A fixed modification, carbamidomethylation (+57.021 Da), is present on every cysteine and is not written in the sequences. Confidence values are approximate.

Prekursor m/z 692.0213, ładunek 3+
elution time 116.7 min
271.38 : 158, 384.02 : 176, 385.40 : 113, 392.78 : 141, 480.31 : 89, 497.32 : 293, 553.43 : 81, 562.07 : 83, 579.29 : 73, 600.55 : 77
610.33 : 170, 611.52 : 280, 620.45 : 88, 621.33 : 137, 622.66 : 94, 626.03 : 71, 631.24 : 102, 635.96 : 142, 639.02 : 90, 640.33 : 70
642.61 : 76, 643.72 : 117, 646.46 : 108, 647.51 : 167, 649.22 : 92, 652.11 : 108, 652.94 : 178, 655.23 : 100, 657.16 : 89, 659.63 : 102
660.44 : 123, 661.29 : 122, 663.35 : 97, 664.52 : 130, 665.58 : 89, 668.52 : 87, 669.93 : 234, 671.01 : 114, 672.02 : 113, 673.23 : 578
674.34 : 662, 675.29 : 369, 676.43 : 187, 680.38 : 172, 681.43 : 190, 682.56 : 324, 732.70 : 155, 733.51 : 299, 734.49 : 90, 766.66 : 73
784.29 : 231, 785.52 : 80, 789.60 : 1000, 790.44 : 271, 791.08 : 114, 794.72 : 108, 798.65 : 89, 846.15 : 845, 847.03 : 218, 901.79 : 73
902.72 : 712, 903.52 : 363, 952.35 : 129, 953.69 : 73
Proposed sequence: none found
Measured neutral mass: 2073.042 Da

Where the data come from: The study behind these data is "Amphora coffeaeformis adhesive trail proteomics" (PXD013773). The sample under study is from Amphora coffeiformis. Recorded for this sample: material: adhesive trail material. Digestion of the proteins employed trypsin. How were the ions fragmented? By CID. Low-resolution MS/MS; allow 0.5 m/z on fragment masses.